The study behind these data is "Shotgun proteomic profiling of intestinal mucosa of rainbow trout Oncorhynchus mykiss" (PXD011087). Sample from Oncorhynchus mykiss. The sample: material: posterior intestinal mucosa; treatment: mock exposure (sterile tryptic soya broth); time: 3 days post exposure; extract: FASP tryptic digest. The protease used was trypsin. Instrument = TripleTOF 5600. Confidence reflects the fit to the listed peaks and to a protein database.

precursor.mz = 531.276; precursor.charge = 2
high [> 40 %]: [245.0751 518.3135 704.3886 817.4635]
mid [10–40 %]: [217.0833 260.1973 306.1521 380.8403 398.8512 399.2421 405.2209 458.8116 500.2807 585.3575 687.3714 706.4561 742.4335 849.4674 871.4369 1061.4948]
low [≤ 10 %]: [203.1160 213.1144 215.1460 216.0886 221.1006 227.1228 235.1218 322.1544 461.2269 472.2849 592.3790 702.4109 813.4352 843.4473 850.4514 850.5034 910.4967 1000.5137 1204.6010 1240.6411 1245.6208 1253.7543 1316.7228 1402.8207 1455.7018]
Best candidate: DELWLVMR
Posterior probability: 0.95
Next best: none
Chemical formula: C48H76N12O13S
Theoretical neutral mass: 1060.5376 Da
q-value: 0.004
Observed mass: 1060.537 Da
Fragment assignments:
| m/z | ion |
|---|---|
| 306.15 | y2 |
| 405.22 | y3 |
| 518.31 | y4 |
| 704.39 | y5 |
| 817.46 | y6 |
| 245.08 | b2 |
| 687.37 | y5-NH3 |
| 217.08 | a2 |